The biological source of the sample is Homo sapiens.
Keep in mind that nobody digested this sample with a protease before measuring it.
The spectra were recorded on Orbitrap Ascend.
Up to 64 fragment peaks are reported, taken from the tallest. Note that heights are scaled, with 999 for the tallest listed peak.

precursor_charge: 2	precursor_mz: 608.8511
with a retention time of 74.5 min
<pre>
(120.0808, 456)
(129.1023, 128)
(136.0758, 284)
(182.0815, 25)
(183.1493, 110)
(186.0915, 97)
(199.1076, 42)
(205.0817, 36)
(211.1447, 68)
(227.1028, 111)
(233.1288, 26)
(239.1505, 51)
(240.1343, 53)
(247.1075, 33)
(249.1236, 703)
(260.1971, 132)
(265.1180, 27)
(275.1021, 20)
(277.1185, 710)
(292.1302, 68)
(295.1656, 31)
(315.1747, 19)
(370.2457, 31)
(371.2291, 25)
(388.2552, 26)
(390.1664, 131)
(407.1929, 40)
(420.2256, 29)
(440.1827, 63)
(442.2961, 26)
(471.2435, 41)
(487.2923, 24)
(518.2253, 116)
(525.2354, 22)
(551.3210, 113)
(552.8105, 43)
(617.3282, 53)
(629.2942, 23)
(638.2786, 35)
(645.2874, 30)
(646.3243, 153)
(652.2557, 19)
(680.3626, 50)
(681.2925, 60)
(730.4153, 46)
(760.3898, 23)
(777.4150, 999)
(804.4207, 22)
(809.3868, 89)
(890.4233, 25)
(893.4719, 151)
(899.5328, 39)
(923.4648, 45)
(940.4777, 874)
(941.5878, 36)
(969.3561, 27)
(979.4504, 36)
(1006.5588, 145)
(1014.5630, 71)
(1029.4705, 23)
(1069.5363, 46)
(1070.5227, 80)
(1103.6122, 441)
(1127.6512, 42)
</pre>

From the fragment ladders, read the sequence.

The precursor appears at m/z 608.8511 with charge 2+; its neutral mass is 1215.688 Da.

Take water plus a proton (19.018) as the start and read the y series from the C-terminus:
y 205.0817: +186.0639 = a gap, perhaps W, or A + D, or E + G
y 617.3282: +412.2465 = a gap, left open
y 730.4153: +113.0871 = L/I
y 893.4719: +163.0566 = Y
y 1006.5588: +113.0869 = L/I
y 1103.6122: +97.0534 = P
The gap from the last y ion to the whole peptide (MH+) is 113.08, which corresponds to L/I

The b-ion series, read from the N-terminus, with a start of 1.007 (one proton):
b2 211.1447: +210.1374 = a gap, perhaps L/I + P
b4 487.2923: +276.1476 = a gap, perhaps L/I + Y
b 941.5878: +454.2955 = a gap, left open
b 1127.6512: +186.0634 = a gap, perhaps W, or A + D, or E + G
Step from the last b ion to MH+ less water: 71.03 = A

Across the two ladders, b 941.5878 to the complement of y 617.3282: 341.21 = a gap, left open
Across the two ladders, b 941.5878 to the complement of y 205.0817: 71.03 = A
Across the two ladders, b 1127.6512 to the complement of y 205.0817: 115.03 = D

Partial sequence: LPLYL[gap 341.21]ADA. Any L could be I.

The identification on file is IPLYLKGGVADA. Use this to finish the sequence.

341.21: KGGV, 341.206 by calculation
The peptide's calculated mass is 1215.686 Da.

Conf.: 99%
Identified fragments:
136.0758: imm Y
183.1493: a2
205.0817: y2
211.1447: b2
487.2923: b4
617.3282: y7
730.4153: y8
893.4719: y9
941.5878: b9
1006.5588: y10
1103.6122: y11
1127.6512: b11
Likely interfering peptide: FEYPEYQKI, charge 2, m/z 608.80; its peaks: y2 260.1971, b2 277.1185, y3 388.2552, b3 440.1827, y4 551.3210, y5 680.3626, y6 777.4150, y7 940.4777